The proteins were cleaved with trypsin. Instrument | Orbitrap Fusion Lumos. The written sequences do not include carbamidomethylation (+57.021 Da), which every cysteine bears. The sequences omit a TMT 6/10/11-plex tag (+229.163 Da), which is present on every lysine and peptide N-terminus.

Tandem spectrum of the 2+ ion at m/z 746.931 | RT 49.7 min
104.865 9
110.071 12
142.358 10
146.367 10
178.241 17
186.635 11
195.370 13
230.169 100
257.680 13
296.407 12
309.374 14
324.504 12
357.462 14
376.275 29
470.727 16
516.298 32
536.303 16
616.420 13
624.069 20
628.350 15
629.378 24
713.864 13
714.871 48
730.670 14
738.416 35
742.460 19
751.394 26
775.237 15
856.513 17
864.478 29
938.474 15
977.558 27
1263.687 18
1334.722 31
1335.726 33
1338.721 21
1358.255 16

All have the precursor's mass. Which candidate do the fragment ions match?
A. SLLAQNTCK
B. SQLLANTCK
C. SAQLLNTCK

(C)
Matches (b and y ions) = 5 for A, 5 for B and 9 for C.

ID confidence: near certain
What each peak is: 230.169 = whole tag, 376.275 = y1, 516.298 = b3, 536.303 = y2, 629.378 = b4, 738.416 = precursor-NH3++, 742.460 = b5, 751.394 = y4, 856.513 = b6, 864.478 = y5, 977.558 = y6